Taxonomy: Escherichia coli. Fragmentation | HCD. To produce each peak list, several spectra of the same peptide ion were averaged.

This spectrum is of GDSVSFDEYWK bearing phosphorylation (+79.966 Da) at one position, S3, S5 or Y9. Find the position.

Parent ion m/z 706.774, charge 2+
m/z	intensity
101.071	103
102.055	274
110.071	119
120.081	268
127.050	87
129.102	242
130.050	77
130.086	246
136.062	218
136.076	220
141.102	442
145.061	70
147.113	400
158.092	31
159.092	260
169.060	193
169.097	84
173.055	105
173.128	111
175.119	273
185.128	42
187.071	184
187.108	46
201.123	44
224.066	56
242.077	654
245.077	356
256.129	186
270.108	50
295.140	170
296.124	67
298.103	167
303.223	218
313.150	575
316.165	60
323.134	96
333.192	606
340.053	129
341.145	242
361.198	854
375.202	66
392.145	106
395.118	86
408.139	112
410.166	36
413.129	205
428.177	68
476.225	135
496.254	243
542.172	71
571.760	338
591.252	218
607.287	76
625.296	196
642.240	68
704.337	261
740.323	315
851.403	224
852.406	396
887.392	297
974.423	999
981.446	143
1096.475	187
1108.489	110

So it is S3: GDS[+79.9663]VSFDEYWK. Ion(s) b3 at 340.053 and y7 at 974.423: match for S3, no match for S5. With the modification on S3 there is a fit to y5 at 740.323, y6 at 887.392 and y7 at 974.423; with it on Y9 there is not.

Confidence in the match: 99%
Fragment matches:
102.055 immonium E
120.081 immonium F
129.102 y1-H2O
130.086 y1-NH3
136.076 immonium Y
145.061 a2
147.113 y1
159.092 immonium W
169.097 VS-H2O internal
173.055 b2
187.108 VS internal
242.077 b3-H3PO4
245.077 DE internal
316.165 y2-NH3
333.192 y2
340.053 b3
341.145 b4-H3PO4
392.145 FDE internal
408.139 DEY internal
428.177 b5-H3PO4
496.254 y3
571.760 y9-H3PO4(2+)
607.287 y4-H2O
625.296 y4
740.323 y5
887.392 y6
974.423 y7